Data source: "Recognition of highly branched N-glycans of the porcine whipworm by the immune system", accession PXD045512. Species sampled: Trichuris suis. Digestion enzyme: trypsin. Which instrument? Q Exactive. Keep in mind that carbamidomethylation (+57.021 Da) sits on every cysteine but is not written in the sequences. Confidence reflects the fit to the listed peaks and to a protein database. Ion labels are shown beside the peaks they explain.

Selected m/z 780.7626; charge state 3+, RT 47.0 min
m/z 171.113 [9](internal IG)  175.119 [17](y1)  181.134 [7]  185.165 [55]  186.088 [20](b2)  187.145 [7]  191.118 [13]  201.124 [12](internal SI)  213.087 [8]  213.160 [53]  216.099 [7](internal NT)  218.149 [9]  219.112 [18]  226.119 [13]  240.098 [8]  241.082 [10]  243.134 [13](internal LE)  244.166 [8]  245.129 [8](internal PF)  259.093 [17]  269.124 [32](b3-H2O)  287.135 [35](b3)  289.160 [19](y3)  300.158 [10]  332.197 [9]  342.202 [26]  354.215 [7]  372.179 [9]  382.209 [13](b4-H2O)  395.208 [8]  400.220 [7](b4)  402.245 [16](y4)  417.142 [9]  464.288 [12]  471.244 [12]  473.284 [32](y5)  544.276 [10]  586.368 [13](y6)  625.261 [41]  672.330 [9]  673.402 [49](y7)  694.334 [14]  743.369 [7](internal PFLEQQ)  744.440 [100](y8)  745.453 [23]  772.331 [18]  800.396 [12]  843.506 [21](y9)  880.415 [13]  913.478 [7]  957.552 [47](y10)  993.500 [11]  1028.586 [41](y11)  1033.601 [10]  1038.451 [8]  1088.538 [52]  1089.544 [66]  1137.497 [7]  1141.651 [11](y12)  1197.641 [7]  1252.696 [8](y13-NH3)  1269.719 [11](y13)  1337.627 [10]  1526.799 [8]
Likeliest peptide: ANTIGPFLEQQLANVASIALGGR (confidence 99%)
Elemental formula: C103H170N30O32 | Theoretical neutral mass: 2339.2597 Da | Mass error: +2.7 ppm | Share of listed intensity explained: 46% | Backbone bonds with an ion: 15 of 22 | Organism: Trichuris suis | Residues whose order the peaks leave open: A1-N2, G5-Q10